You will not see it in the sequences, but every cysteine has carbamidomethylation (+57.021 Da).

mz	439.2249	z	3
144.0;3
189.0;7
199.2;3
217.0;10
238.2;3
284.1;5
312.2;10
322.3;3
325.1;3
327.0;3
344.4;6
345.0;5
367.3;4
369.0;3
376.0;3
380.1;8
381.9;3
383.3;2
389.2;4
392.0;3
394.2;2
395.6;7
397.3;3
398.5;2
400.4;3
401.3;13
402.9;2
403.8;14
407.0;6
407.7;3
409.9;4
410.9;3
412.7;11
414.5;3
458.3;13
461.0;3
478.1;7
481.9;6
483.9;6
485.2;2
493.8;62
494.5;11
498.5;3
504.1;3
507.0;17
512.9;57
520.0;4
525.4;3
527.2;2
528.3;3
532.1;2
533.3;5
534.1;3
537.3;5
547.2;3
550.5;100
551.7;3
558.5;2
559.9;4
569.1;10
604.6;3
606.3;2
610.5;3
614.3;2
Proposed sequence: DTLANNPDARTK
P(correct): 0.99
PTMs: none
Formula: C53H90N18O21
Calculated monoisotopic mass: 1314.6528 Da
Mass error: +0.1 ppm
Explained intensity: 40%
Bonds covered: 2 of 11
Protein: Isocitrate dehydrogenase [NAD] subunit 2, mitochondrial (idh2, Q9USP8)
Location: 348-359
Species: Schizosaccharomyces pombe
Residues whose order the peaks leave open: D1-T2, A4-K12
Labelled peaks:
217.0	b2
312.2	b3-H2O
401.3	y7++ or b4
458.3	y8++ or y4-NH3
493.8	y9++
550.5	y10++

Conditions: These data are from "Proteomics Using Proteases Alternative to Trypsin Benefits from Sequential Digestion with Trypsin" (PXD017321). The sample was prepared from Schizosaccharomyces pombe OY26. Run on LTQ Orbitrap Elite, fragmented with CID. The fragment scans are low resolution (about ±0.5 m/z).